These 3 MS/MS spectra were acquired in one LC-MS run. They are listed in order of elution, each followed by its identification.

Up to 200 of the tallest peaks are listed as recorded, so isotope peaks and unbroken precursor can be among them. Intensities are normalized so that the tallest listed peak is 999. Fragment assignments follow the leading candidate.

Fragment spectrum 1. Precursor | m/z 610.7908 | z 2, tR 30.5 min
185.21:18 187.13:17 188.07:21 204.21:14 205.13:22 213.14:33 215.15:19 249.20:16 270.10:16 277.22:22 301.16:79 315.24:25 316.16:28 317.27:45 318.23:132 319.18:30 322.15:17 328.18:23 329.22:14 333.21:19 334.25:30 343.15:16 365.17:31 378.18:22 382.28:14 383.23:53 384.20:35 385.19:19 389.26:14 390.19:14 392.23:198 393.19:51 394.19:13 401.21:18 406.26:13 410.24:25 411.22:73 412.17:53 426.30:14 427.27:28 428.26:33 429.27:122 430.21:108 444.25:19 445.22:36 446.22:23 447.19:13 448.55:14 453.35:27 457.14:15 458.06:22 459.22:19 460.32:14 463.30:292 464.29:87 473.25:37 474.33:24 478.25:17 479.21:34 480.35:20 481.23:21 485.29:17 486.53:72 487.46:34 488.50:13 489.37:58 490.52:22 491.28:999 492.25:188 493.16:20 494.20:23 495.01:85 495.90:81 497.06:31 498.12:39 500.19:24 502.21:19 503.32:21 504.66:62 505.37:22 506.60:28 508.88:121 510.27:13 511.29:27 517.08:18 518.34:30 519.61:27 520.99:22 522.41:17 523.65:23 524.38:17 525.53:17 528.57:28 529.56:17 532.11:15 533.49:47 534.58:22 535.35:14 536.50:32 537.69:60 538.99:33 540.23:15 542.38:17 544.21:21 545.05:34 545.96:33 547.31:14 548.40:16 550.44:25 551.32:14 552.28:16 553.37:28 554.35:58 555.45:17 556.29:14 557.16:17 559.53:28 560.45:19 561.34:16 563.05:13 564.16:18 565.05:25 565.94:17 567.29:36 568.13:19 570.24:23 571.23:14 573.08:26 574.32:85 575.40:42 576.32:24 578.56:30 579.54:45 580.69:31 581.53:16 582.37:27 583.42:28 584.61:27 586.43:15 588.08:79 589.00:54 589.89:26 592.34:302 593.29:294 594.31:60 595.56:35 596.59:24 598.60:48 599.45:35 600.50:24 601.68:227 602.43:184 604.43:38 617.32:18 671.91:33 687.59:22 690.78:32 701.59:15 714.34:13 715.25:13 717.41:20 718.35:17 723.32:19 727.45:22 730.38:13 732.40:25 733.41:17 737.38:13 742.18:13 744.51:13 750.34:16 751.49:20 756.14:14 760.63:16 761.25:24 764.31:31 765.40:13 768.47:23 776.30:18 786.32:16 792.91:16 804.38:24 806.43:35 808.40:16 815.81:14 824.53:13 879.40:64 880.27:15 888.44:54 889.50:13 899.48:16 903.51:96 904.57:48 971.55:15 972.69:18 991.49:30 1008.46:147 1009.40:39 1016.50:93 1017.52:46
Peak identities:
mz,ion
205.13,y1 +W
489.37,y3 +RQ
879.40,y6 +DM[Oxidation]Q
1008.46,y7 +E
213.14,b2 +LV
604.43,b5 +EDM[Oxidation]
732.40,b6 +Q
888.44,b7 +R
1016.50,b8 +Q
508.88,b8 2+
429.27,a4
601.68,p-H2O 2+
490.52,y3 isotope
880.27,y6 isotope
889.50,b7 isotope
1009.40,y7 isotope
1017.52,b8 isotope
Proposed peptides:
1) LVEDM[Oxidation]QRQW [confident, 99%]

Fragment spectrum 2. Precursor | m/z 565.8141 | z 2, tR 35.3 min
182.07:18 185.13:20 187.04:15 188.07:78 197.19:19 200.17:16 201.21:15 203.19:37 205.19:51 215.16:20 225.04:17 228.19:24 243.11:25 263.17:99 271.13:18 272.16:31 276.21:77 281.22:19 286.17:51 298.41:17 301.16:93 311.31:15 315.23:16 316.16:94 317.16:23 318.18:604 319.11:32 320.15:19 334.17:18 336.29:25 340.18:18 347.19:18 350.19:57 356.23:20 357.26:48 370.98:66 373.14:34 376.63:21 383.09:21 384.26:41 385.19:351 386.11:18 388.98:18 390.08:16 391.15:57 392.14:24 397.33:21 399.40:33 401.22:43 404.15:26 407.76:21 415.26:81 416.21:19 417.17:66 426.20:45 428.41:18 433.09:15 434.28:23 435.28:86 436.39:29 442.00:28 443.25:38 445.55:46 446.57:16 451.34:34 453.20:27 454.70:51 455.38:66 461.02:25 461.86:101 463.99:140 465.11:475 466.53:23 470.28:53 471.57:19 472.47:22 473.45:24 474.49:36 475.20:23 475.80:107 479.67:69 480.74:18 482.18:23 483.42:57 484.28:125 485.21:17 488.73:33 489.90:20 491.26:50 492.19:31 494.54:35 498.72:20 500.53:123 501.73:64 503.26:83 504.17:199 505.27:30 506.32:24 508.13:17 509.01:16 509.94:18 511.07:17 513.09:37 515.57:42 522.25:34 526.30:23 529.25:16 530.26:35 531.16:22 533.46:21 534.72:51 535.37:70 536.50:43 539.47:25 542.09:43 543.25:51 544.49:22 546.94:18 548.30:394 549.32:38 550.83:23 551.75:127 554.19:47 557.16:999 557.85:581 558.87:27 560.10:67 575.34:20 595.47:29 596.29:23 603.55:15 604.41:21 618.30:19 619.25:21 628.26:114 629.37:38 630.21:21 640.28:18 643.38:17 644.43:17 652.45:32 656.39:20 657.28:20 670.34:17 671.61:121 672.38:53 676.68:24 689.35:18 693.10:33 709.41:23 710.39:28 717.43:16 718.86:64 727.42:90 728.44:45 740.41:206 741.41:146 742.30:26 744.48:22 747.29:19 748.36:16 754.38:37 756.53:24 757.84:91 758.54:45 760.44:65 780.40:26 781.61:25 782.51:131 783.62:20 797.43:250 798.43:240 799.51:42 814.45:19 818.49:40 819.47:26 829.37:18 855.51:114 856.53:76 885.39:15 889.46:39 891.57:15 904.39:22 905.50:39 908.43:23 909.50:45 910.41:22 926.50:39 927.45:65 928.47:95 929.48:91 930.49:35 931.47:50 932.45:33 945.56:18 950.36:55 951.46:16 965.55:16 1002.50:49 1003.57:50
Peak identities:
mz,ion
205.19,y1 +W
276.21,y2 +A
404.15,y3 +K
503.26,y4 +V
818.49,y7 +AED
931.47,y8 +L
1002.50,y9 +A
384.26,b4
628.26,b6 +ED
727.42,b7 +V
855.51,b8 +K
926.50,b9 +A
463.99,b9 2+
709.41,b7-H2O
557.16,p-H2O 2+
629.37,b6 isotope
728.44,b7 isotope
819.47,y7 isotope
856.53,b8 isotope
932.45,y8 isotope
Proposed peptides:
1) KALAEDVKAW [confident, 99%]

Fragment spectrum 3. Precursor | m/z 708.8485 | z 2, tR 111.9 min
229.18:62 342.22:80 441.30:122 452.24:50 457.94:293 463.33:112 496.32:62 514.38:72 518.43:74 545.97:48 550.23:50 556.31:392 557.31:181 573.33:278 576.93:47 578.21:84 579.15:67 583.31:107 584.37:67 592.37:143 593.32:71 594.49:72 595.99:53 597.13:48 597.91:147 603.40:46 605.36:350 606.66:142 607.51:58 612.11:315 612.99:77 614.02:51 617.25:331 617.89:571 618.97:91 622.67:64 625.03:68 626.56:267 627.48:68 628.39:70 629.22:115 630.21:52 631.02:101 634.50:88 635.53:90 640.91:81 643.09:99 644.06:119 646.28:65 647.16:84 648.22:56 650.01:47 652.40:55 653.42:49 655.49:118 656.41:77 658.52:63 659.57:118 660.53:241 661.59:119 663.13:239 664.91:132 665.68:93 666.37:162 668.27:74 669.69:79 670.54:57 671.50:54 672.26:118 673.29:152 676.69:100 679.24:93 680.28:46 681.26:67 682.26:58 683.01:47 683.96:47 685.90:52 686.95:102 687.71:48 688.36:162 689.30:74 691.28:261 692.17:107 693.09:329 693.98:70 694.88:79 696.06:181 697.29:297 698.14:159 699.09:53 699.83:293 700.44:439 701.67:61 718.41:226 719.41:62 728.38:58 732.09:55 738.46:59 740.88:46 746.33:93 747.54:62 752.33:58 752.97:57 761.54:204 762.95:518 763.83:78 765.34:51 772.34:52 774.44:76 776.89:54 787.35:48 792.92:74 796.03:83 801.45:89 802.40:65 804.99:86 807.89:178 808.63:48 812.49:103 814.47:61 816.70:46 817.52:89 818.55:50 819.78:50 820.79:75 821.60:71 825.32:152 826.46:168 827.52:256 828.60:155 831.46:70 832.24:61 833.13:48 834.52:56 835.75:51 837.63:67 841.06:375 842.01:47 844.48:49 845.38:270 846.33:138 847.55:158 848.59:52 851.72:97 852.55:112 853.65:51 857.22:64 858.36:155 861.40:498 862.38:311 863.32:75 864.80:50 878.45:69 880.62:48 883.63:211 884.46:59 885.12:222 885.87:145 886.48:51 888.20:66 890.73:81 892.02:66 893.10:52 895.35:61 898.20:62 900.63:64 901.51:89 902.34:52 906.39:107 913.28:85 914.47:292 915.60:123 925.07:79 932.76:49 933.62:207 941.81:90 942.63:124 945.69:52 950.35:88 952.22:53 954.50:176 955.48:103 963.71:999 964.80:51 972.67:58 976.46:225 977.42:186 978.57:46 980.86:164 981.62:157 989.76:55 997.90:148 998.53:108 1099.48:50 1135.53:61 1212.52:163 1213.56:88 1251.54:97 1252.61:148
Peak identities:
mz,ion
463.33,y4
592.37,y5 +E
861.40,y8 +PGD
976.46,y9 +D
229.18,b2 +VE
342.22,b3 +I
441.30,b4 +V
556.31,b5 +D
825.32,b8 +PGD
954.50,b9 +E
1251.54,b12 +PTV
699.83,p-H2O 2+
557.31,b5 isotope
593.32,y5 isotope
862.38,y8 isotope
955.48,b9 isotope
Proposed peptides:
1) VEIVDPGDEPTVF [probable, 90%]

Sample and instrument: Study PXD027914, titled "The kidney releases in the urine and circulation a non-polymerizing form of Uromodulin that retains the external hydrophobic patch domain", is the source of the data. Taxon: Homo sapiens. Sample details: method: Orbitrap Fusion Lumos, chymotrypsin digest, CID. The proteins were cleaved with chymotrypsin. These are CID spectra. Fragment masses are of low resolution, good to about 0.5 m/z.